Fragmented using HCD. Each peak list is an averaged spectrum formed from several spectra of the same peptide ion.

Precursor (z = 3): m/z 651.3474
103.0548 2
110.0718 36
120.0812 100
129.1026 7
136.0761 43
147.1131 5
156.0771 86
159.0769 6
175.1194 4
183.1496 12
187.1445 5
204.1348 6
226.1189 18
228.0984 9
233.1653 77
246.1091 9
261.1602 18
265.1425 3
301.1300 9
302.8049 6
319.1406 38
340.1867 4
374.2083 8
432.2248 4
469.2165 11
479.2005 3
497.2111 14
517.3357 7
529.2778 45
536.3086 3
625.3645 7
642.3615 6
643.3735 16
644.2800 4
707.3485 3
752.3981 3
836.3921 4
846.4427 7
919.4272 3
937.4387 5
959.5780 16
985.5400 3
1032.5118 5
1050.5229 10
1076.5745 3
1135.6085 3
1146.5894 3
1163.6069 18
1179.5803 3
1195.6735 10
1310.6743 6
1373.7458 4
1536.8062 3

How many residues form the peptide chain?
It contains 17 residues.

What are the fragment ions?
156.0771: y1, 319.1406: y2, 432.2248: y3, 529.2778: y4, 265.1425: y4++, 642.3615: y5, 985.5400: y8, 1195.6735: y10, 752.3981: y13++, 846.4427: y15++, 261.1602: b2, 1310.6743: b12, 301.1300: y2-H2O, 1179.5803: b11-H2O, 233.1653: a2, 159.0769: int. TG, 228.0984: int. STG-H2O, 246.1091: int. STG, 340.1867: int. PIE, 374.2083: int. PLY, 110.0718: Imm-H, 120.0812: Imm-F, 136.0761: Imm-Y

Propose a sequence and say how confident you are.
LFSTGNHPIETLLPLYH, probability 0.99

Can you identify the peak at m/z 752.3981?
m/z 752.3981: y13++, the last 13 residues (GNHPIETLLPLYH), charge 2+.

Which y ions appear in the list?
y1, y2, y3, y4, y5, y8, y10, y13 and y15.

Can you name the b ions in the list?
b2 and b12.

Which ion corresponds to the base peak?
You are looking at Imm-F at m/z 120.0812, which corresponds to the immonium ion of phenylalanine.